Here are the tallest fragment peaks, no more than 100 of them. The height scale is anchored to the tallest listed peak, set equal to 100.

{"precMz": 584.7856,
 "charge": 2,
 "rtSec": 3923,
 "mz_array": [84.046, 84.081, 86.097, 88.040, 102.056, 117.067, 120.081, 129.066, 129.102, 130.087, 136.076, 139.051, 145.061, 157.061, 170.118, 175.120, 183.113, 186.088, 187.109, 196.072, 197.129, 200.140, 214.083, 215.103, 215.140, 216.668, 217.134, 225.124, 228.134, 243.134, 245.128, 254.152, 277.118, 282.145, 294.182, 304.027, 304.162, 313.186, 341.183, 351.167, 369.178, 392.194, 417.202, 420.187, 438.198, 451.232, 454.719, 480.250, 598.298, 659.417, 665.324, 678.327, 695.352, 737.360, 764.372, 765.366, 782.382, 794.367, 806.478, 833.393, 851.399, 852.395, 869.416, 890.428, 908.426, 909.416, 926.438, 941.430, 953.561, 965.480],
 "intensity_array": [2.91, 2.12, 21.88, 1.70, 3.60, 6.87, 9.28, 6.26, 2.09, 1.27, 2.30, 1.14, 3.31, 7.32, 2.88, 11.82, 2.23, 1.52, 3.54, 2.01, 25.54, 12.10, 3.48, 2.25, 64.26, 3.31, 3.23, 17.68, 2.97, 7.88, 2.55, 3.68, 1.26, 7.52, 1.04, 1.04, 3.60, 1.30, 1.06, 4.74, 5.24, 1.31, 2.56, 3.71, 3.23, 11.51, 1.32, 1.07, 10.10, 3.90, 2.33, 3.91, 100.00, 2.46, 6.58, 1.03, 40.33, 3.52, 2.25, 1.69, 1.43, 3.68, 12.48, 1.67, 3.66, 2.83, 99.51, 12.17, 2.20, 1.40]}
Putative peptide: EIGSSPFFER - confident, 99%
Calculated monoisotopic mass: 1167.5560 Da
Matched intensity: 77%
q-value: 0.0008
Taxon: Homo sapiens
Neutral mass: 1167.557 Da
Assigned peaks: 695.352 -> y5 | 926.438 -> y8 | 215.140 -> a2 | 782.382 -> y6 | 86.097 -> imm. L/I | 225.124 -> b2-H2O | 869.416 -> y7 | 175.120 -> y1 | 451.232 -> y3 | 598.298 -> y4 | 120.081 -> imm. F | 243.134 -> b2 | 282.145 -> b3-H2O | 117.067 -> int GS-CO | 764.372 -> y6-H2O | 369.178 -> b4-H2O | 678.327 -> y5-NH3 | 852.395 -> y7-NH3 | 908.426 -> y8-H2O | 102.056 -> a1 | 304.162 -> y2 | 145.061 -> int GS | 217.134 -> int PF-CO | 84.046 -> imm. E-H2O | 909.416 -> y8-NH3 | 245.128 -> int PF | 851.399 -> y7-H2O | 454.719 -> y8-H2O²⁺ | 277.118 -> int FE | 765.366 -> y6-NH3

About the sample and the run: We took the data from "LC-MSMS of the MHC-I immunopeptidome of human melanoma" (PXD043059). The sample material stems from Homo sapiens. Sample details: extract: MHC class I immunoprecipitated peptides. Data were acquired on peptides that had not been treated with a protease. Recorded on orbitrap.